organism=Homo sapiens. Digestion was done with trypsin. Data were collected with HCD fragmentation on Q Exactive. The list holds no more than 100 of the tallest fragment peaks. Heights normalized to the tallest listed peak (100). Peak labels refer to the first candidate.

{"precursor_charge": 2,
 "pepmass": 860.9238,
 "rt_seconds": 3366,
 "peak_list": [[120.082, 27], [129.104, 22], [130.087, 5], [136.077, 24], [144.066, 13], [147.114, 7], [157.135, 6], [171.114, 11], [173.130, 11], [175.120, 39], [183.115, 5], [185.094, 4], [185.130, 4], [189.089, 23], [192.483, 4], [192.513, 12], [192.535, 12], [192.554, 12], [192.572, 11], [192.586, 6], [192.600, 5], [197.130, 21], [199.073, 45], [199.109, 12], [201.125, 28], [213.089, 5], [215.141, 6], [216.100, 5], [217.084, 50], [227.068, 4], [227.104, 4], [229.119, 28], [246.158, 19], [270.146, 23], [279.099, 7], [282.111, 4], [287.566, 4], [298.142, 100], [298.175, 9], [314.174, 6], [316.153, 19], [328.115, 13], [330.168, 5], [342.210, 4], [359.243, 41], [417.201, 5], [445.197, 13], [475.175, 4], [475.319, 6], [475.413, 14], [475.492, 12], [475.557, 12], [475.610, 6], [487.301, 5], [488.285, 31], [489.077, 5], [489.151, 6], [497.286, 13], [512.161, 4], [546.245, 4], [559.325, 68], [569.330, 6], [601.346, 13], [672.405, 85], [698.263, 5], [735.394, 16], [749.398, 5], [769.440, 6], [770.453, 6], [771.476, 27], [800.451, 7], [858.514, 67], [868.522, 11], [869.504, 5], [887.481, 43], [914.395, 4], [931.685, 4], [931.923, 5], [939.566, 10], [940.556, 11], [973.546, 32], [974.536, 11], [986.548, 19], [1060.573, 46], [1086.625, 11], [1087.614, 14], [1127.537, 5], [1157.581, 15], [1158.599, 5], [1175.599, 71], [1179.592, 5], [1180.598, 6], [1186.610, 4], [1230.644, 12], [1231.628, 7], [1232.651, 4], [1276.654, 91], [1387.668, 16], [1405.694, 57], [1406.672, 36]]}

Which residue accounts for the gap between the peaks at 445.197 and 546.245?
Gap: 101.048 | Match: threonine (T) | Residue mass: 101.048

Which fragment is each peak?
175.120: y1, 246.158: y2, 359.243: y3, 488.285: y4, 559.325: y5, 672.405: y6, 771.476: y7, 858.514: y8, 973.546: y9, 1060.573: y10, 1175.599: y11, 1276.654: y12, 1405.694: y13, 217.084: b2, 316.153: b3, 445.197: b4, 546.245: b5, 1157.581: y11-H2O, 199.073: b2-H2O, 298.142: b3-H2O, 189.089: a2, 417.201: a4, 157.135: int. IA-CO, 173.130: int. TV-CO, 183.115: int. TV-H2O, 185.130: int. IA, 201.125: int. TV, 229.119: int. VE, 314.174: int. IAE, 330.168: int. TVE

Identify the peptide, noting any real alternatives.
DTVETS(+27.99)SDSVIAEIAR, high, 90%

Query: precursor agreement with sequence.
Calculated m/z 860.9154 implies an error of +9.7 ppm.